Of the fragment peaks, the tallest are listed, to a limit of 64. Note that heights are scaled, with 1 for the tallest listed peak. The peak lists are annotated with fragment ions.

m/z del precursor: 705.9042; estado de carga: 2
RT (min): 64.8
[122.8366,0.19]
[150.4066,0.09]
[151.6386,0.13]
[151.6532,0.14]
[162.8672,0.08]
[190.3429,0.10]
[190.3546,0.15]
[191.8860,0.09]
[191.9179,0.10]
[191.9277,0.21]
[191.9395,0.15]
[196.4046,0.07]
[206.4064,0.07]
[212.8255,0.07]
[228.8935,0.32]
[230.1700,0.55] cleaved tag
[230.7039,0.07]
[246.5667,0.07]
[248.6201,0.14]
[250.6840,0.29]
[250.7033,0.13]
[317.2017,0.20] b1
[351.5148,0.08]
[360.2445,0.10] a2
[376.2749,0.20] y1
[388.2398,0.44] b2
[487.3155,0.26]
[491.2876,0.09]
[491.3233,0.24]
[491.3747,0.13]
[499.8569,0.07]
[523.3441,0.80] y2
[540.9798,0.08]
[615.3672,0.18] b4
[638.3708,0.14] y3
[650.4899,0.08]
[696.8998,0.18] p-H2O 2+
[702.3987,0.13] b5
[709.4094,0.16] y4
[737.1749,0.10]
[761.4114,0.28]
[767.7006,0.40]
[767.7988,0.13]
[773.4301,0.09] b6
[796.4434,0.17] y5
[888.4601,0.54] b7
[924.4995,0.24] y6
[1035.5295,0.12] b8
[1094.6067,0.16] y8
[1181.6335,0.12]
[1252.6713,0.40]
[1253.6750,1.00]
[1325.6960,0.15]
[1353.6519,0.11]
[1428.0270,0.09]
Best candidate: [TMT6plex]-SAVQSADFK[TMT6plex], 0.99
Modified residues: a TMT 6/10/11-plex tag on the N-terminus and a TMT 6/10/11-plex tag on K9
Molecular formula: C57[13C]8H105N13[15N]2O19
Calculated monoisotopic mass: 1409.7920 Da
Share of listed intensity explained: 40%
Backbone bonds with an ion: 8 of 8

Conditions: Sample organism: Lacticaseibacillus rhamnosus. Sample conditions: strain: BS-Pro-8 (KCTC 15876BP); material: bacterial vesicles (extracellular vesicles and cell-derived vesicles, pooled); method: TMT 6-plex, nano-LC C18, Orbitrap Exploris 480; tmt channels: extracellular vesicles and cell-derived vesicles. For digestion, trypsin was used. Peptide fragmentation: HCD.